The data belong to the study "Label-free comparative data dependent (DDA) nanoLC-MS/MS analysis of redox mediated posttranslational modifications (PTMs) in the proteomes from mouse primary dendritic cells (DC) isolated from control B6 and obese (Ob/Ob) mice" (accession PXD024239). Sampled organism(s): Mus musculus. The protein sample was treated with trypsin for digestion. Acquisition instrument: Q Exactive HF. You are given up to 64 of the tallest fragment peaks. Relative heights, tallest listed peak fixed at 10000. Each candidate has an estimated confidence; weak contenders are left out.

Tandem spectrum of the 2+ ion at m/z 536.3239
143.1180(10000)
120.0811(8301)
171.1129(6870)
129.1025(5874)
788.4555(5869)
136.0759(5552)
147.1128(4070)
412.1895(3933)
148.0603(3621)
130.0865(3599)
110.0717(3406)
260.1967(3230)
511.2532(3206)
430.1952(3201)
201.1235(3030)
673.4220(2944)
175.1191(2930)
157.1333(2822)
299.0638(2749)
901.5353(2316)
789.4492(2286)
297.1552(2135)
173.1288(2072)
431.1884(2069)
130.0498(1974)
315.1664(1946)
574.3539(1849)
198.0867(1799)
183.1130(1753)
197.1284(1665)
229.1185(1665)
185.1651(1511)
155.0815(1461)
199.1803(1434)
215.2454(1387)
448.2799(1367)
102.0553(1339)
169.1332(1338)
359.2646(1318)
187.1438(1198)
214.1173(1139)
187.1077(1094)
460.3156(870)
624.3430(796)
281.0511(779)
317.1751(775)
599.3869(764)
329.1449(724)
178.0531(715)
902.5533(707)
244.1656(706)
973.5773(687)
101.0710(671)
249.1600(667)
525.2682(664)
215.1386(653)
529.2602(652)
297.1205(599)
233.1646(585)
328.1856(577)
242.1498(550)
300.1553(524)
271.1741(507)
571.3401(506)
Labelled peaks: y1-H2O at 129.10; y1-NH3 at 130.09; a2 at 143.12; y1 at 147.11; b2 at 171.11; y2 at 260.20; int(VNT-H2O) at 297.16; int(AID) at 300.16; int(VNT) at 315.17; int(IDV) at 328.19; int(DVN) at 329.14; y3 at 359.26; int(DVNT) at 430.20; y4 at 460.32; y5 at 574.35; y6 at 673.42; y7 at 788.46; y8 at 901.54
Possible peptides: {"VAIDVNTVLK": "very strong"}
Elemental formula: C48H86N12O15 | Mass error: -0.3 ppm | Explained intensity: 42% | Bond coverage: 8 of 9 | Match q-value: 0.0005 | Protein: Nuclear pore complex protein Nup133 (Nup133, Q8R0G9) | Precursor neutral mass: 1070.633 Da | Termini: one end was not made by the enzyme